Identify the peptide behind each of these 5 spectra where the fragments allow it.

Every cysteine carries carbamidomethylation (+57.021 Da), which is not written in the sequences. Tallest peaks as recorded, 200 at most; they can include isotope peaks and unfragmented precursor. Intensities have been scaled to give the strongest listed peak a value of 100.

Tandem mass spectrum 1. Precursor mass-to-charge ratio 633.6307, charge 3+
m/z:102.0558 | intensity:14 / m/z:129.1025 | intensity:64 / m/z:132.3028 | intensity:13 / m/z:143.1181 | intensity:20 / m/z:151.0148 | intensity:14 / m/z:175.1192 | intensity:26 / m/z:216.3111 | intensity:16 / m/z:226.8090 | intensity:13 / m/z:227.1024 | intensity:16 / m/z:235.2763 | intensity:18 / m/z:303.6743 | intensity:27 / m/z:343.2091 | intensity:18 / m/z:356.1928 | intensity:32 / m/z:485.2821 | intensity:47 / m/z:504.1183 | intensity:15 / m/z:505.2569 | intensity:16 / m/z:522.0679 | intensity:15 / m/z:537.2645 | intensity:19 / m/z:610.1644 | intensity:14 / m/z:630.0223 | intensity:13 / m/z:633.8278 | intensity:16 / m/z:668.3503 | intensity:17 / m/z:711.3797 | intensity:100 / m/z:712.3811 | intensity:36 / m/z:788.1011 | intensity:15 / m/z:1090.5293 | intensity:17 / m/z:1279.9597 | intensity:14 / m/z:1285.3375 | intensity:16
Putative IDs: no confident match

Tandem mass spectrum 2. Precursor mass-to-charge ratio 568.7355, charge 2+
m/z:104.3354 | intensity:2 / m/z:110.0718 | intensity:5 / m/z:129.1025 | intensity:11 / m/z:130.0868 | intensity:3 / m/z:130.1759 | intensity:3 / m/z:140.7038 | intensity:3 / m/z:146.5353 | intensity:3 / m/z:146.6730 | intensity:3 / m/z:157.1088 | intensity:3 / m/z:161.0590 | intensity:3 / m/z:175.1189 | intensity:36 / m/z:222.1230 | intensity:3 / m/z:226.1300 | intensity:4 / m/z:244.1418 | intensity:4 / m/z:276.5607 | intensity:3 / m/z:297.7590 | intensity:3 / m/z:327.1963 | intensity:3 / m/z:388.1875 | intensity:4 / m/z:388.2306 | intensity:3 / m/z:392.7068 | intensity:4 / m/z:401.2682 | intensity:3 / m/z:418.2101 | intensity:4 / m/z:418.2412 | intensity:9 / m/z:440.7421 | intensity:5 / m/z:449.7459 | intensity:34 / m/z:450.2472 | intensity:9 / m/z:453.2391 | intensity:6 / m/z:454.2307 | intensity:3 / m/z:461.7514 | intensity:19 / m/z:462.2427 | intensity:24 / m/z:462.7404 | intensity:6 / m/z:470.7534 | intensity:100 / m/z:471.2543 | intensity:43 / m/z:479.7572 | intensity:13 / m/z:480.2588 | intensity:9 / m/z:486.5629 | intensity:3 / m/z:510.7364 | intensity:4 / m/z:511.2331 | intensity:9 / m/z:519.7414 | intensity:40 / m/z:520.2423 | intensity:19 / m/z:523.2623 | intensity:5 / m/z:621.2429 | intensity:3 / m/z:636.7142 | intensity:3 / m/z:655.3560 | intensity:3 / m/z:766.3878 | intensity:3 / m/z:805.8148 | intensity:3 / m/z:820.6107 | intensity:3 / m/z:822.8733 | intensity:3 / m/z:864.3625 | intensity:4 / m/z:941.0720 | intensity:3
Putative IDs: not identified

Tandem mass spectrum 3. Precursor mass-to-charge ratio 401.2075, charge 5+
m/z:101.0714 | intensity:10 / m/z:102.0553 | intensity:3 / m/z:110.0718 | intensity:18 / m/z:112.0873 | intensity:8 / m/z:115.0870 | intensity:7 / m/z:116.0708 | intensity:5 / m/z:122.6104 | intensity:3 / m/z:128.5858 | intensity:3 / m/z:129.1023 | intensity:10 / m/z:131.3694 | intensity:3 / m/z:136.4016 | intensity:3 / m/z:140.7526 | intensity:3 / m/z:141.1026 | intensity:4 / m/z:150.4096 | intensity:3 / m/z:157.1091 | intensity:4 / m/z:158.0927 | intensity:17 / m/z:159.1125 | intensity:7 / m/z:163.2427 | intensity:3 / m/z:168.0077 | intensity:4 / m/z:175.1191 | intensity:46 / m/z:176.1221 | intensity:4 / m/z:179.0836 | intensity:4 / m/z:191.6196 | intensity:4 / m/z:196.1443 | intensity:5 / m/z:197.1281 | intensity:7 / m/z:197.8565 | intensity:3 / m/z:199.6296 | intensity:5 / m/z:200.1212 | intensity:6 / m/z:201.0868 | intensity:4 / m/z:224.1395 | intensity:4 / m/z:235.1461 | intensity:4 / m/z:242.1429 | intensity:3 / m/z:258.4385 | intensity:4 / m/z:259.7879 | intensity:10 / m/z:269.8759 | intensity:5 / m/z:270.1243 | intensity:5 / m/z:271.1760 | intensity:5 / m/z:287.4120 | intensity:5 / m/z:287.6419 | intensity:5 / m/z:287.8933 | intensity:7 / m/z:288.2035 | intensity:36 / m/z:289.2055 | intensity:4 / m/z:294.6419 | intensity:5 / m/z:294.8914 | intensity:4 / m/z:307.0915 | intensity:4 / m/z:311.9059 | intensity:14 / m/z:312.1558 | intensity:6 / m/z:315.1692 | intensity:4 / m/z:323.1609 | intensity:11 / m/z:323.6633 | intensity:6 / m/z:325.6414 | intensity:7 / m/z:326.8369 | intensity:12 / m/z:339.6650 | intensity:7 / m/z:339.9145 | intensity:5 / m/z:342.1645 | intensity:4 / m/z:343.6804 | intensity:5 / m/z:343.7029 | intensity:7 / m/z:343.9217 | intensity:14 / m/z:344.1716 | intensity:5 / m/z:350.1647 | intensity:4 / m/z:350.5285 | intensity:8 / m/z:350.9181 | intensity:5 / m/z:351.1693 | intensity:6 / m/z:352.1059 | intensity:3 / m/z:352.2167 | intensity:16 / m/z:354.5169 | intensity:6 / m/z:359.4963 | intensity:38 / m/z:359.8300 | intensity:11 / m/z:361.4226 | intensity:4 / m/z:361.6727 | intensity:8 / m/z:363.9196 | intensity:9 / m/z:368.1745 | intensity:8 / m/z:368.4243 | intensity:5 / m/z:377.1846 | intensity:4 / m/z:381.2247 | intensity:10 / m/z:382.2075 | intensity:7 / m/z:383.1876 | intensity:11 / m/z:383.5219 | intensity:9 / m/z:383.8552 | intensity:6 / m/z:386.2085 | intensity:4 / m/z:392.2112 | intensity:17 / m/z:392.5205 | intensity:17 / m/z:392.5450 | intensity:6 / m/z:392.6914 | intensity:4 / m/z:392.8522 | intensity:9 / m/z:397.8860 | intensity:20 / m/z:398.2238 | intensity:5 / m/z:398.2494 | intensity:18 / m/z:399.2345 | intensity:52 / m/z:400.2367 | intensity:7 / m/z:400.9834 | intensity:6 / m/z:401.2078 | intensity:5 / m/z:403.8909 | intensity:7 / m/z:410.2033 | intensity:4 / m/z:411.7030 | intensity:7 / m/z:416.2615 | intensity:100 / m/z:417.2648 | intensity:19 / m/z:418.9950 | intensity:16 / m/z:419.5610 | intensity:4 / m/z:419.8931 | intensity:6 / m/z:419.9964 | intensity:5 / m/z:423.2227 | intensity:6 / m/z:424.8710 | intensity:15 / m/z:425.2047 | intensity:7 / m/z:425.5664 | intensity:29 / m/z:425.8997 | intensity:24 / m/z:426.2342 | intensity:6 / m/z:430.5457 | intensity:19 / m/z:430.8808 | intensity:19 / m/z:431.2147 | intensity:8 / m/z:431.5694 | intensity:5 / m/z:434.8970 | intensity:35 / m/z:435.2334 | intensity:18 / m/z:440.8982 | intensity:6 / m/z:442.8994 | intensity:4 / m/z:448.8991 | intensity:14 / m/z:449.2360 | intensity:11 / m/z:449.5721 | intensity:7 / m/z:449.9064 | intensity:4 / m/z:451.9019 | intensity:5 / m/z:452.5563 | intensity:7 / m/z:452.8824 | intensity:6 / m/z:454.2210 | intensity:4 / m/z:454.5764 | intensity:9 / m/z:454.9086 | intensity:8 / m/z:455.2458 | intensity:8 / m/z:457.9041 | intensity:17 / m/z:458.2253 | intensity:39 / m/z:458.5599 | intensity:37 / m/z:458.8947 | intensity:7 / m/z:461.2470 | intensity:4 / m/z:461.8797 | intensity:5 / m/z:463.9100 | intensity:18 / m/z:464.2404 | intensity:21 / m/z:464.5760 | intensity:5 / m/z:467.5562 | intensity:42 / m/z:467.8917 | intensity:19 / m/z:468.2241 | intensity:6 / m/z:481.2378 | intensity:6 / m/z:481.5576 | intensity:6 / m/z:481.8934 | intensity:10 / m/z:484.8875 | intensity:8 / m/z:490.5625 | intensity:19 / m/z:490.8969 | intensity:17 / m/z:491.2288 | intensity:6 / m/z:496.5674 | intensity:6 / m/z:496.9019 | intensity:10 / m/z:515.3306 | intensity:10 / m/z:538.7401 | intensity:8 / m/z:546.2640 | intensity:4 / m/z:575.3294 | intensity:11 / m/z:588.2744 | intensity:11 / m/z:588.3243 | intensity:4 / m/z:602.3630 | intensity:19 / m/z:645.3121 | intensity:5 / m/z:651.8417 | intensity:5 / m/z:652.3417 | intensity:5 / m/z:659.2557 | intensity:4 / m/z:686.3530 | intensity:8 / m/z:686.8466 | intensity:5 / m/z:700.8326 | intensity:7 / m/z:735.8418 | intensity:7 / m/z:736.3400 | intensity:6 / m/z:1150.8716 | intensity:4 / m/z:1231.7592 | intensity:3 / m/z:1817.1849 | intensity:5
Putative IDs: {"RRSTS[Phospho]HDRVPQSVQIR": 0.40, "RRST[Phospho]SHDRVPQSVQIR": 0.30, "RRS[Phospho]TSHDRVPQSVQIR": 0.30}
Positional isomers that this scan does not fully resolve.
Labelled peaks (top candidate): immonium Q (101.07); immonium H (110.07); immonium R-NH3 (112.09); b2++ (157.11); y1-NH3 (158.09); y1 (175.12); y1 isotope (176.12); b3-H2O++ (191.62); y3-NH3++ (200.12); b4-H2O++ (242.14); y2-NH3 (271.18); y2 (288.20); y2 isotope (289.21); internal QSV (315.17); b5-H2O++ (325.64); b8+++ (359.50); b8+++ isotope (359.83); b9+++ (392.52); b9+++ isotope (392.85); y3-H2O (398.25); y3-NH3 (399.23); y3-NH3 isotope (400.24); precursor^5 (401.21); b7-H3PO4++ (411.70); y3 (416.26); y3 isotope (417.26); b10+++ (424.87); b10+++ isotope (425.20); b11+++ (467.56); b11+++ isotope (467.89); b11+++ 2nd isotope (468.22); b12+++ (496.57); b12+++ isotope (496.90); y4 (515.33); b8++ (538.74); b9++ (588.27); y5 (602.36); b11-H3PO4++ (651.84); b11-H3PO4++ isotope (652.34); b11++ (700.83)

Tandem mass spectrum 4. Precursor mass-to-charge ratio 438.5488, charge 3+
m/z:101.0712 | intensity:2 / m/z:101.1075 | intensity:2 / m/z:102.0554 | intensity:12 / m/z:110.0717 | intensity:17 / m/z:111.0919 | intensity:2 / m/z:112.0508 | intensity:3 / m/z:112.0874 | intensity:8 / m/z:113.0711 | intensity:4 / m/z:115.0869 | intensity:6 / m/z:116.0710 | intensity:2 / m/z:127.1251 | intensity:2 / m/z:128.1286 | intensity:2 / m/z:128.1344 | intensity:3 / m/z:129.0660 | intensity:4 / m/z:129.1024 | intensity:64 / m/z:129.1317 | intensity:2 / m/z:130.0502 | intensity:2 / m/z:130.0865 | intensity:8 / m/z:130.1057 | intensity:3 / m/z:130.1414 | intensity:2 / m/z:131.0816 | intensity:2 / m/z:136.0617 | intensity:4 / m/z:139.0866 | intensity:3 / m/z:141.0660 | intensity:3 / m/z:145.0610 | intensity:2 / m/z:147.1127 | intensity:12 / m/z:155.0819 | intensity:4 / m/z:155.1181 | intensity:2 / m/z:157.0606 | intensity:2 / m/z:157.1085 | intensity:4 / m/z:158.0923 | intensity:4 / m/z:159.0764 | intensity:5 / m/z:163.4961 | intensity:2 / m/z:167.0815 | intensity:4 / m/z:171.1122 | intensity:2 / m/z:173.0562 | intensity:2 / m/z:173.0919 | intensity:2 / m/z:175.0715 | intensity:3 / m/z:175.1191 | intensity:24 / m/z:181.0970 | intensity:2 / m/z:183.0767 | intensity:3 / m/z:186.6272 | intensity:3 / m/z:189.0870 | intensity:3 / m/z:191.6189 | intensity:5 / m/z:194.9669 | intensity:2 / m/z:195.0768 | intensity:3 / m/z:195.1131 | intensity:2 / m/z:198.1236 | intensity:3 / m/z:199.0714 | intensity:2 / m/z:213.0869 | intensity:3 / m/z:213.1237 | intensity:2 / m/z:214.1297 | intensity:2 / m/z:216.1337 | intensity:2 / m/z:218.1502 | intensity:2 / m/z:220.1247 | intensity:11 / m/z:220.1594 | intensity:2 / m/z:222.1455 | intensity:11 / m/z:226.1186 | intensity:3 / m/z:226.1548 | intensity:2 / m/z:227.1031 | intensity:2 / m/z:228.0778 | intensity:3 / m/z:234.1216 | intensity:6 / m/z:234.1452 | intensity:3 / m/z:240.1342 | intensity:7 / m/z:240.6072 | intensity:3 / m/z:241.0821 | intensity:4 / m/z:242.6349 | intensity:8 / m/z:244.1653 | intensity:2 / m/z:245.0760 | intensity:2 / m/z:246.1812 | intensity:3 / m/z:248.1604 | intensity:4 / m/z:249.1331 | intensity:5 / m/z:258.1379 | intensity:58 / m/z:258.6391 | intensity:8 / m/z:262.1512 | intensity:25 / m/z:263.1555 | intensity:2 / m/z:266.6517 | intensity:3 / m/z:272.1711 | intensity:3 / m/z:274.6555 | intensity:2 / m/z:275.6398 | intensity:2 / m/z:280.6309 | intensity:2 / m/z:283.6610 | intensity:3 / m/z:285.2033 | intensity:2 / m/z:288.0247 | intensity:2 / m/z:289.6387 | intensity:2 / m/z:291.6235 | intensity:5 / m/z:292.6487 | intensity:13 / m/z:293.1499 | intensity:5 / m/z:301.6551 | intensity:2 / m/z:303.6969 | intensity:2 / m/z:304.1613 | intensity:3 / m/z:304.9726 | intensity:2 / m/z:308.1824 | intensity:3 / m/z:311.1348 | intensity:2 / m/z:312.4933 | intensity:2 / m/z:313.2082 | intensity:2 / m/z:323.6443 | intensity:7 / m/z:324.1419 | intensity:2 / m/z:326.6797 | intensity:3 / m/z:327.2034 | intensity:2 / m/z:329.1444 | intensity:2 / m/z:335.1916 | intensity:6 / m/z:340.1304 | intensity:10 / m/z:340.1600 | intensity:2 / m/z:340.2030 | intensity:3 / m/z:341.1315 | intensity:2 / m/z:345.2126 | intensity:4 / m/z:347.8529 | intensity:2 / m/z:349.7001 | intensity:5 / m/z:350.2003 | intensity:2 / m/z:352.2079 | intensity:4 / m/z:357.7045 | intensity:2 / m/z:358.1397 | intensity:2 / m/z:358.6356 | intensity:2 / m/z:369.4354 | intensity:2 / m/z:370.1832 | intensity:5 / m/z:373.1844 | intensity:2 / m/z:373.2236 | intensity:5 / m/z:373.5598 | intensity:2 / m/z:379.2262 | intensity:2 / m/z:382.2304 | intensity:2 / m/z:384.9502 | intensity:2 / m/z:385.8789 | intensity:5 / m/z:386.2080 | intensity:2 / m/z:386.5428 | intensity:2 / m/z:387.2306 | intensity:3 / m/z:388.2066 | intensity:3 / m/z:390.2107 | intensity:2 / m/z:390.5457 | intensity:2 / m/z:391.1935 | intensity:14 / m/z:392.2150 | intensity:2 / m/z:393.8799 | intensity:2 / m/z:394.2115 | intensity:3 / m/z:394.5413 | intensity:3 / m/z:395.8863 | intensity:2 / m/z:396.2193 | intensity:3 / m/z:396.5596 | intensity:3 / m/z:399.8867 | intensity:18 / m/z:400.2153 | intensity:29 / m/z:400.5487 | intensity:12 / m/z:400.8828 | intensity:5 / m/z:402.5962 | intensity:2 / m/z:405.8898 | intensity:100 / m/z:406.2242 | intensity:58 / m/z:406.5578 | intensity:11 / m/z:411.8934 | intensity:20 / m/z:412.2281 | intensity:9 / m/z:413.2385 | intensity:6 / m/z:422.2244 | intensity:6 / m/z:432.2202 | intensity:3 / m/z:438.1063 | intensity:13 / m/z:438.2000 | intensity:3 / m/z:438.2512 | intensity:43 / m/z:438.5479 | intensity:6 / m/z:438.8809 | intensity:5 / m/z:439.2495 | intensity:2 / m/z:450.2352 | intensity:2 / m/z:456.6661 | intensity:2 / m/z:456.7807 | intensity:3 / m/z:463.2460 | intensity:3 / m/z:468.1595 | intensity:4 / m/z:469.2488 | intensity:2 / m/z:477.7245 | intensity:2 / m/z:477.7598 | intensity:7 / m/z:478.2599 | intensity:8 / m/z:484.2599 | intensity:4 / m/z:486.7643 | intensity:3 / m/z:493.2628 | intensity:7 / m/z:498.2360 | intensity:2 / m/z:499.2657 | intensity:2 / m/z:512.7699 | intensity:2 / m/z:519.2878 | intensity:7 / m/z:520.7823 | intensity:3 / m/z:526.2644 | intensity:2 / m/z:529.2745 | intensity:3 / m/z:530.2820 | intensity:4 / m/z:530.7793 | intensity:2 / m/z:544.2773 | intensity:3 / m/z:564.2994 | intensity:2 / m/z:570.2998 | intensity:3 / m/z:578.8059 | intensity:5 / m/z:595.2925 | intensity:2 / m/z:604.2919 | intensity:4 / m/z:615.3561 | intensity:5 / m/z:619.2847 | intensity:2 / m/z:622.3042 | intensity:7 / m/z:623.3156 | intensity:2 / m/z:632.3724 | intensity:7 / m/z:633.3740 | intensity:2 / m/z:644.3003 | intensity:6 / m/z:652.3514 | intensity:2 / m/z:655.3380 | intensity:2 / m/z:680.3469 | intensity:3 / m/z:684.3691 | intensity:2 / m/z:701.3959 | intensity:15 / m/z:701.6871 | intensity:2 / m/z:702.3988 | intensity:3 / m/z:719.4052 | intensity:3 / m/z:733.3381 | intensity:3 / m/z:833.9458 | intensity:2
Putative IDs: {"RRSDS[Phospho]LKESR": 0.60, "RRS[Phospho]DSLKESR": 0.40}
Positional isomers that this scan does not fully resolve.
Labelled peaks (top candidate): immonium K (101.11); immonium E (102.06); immonium R-NH3 (112.09); b2++ (157.11); y1-NH3 (158.09); y1 (175.12); b3-H2O++ (191.62); b4-H2O++ (249.13); b4++ (258.14); b4++ isotope (258.64); y2 (262.15); y2 isotope (263.16); b5-H3PO4++ (292.65); b5-H3PO4++ isotope (293.15); b2 (313.21); y3-H2O (373.18); b3-H2O (382.23); y3 (391.19); precursor-H3PO4+++ (405.89); precursor-H3PO4+++ isotope (406.22); precursor-H3PO4+++ 2nd isotope (406.56); b7-H3PO4++ (413.24); precursor+++ (438.55); precursor+++ isotope (438.88); b8-H3PO4++ (477.76); y4 (519.29); y9-H3PO4++ (530.28); y9-H3PO4++ isotope (530.78); y5 (632.37); y5 isotope (633.37); y6-H3PO4 (701.40); y6-H3PO4 isotope (702.40)

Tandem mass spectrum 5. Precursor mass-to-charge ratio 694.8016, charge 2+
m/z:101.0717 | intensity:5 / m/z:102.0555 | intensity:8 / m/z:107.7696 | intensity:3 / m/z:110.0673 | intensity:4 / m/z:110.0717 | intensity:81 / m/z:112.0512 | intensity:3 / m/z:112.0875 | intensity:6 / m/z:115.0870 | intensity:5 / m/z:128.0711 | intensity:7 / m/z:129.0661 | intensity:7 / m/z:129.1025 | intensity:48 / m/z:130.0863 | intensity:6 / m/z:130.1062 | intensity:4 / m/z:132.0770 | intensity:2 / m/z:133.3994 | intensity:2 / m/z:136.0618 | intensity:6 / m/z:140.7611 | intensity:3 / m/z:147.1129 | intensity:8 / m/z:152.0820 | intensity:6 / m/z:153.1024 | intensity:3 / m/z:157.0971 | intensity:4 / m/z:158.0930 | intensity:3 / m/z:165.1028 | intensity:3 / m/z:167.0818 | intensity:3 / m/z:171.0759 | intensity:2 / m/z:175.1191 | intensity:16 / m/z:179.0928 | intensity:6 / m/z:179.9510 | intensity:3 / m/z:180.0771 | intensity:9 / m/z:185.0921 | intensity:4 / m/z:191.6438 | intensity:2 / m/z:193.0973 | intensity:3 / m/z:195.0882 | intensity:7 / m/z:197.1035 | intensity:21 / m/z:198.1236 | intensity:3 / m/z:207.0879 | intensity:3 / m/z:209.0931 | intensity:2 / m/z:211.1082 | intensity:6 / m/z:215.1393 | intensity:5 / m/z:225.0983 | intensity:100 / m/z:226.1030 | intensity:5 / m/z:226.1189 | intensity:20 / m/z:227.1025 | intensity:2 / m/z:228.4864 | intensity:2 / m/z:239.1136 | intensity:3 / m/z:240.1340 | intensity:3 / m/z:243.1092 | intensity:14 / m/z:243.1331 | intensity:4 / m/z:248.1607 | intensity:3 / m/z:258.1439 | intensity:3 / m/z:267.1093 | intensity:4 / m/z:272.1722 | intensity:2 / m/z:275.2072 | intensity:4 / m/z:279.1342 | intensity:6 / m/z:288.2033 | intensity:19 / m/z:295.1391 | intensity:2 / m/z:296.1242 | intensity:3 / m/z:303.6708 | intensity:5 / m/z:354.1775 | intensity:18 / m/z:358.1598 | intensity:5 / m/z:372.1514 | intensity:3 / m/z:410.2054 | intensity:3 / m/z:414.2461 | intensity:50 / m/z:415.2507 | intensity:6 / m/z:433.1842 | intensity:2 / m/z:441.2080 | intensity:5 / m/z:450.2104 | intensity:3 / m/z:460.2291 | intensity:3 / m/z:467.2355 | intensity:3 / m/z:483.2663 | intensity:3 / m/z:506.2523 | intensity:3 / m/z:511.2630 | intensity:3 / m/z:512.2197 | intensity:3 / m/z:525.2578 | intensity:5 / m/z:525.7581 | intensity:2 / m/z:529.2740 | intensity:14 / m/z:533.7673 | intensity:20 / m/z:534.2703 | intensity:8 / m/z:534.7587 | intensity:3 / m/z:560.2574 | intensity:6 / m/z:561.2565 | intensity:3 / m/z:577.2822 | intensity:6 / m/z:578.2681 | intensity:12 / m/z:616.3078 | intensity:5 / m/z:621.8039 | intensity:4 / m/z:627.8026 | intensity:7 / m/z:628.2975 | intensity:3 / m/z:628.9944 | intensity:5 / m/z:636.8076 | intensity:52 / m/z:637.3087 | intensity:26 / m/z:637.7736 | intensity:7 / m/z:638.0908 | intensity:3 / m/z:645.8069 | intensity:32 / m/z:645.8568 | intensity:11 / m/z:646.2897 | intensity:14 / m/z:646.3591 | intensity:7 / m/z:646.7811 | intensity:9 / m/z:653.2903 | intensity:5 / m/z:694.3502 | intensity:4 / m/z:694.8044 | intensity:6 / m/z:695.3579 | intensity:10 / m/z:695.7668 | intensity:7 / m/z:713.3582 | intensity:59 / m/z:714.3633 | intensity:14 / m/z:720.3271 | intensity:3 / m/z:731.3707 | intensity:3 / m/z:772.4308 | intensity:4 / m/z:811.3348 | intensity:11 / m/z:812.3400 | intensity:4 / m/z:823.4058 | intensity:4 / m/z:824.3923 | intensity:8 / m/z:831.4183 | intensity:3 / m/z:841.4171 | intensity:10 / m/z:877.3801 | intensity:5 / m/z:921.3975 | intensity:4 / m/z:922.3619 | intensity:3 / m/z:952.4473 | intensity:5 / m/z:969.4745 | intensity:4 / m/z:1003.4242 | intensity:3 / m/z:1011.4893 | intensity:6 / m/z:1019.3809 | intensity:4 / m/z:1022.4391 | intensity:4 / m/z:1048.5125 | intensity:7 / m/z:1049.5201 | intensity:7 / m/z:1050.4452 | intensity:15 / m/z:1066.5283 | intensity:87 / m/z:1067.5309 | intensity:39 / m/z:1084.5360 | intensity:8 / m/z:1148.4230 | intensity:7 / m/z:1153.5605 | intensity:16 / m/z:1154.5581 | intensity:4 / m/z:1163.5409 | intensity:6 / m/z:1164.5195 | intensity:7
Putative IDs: unassigned

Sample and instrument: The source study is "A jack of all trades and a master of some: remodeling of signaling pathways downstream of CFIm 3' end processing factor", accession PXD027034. The specimen is from Homo sapiens. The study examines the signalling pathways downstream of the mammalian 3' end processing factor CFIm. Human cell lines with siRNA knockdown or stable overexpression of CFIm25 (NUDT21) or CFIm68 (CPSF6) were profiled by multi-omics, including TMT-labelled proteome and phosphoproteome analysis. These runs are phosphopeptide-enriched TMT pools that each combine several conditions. Recorded on Q Exactive HF.